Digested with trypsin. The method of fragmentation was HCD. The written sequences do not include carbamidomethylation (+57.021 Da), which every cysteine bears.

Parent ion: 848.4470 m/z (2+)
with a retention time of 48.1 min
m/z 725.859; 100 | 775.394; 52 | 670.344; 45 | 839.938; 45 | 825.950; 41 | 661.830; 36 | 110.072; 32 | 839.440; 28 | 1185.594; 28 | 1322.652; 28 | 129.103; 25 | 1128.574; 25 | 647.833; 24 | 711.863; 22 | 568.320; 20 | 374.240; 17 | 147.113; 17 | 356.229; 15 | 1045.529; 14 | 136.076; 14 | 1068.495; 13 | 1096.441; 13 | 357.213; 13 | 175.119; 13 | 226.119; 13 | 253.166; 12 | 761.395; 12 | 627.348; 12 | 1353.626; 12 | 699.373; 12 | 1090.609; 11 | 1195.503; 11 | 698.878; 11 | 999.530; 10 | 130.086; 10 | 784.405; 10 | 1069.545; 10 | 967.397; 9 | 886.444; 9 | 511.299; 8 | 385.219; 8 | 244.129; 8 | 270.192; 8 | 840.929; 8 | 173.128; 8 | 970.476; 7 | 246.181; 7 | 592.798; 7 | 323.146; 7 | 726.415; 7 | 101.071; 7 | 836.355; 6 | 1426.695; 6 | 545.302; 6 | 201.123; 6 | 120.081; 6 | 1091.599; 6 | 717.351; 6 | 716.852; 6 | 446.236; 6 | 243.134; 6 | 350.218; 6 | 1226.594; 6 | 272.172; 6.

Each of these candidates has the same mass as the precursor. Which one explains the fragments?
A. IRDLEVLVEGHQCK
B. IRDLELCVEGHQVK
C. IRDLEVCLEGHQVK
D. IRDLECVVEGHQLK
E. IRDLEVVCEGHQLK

The answer is IRDLEVCLEGHQVK, option C. b and y ions with a match: 9 for A, 17 for B, 20 for C, 8 for D and 9 for E.

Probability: 0.99
Fragment assignments:
ion	m/z
b_12++	725.859
b_13++	775.394
precursor-NH3++	839.938
b_11++	661.830
imm H	110.072
precursor-H2O++	839.440
b_10	1185.594
b_11	1322.652
y_1-H2O	129.103
b_9	1128.574
y_11-NH3++	647.833
y_5	568.320
y_3	374.240
y_1	147.113
y_3-H2O	356.229
y_3-NH3	357.213
b_2-NH3	253.166
b_5	627.348
b_8	999.530
y_1-NH3	130.086
y_9	1069.545
b_7	886.444
y_4	511.299
b_3	385.219
b_2	270.192
y_8	970.476
y_2	246.181
internal GHQ	323.146
b_6	726.415
imm Q	101.071
y_12	1426.695
b_12-NH3++	717.351
b_12-H2O++	716.852
internal LE	243.134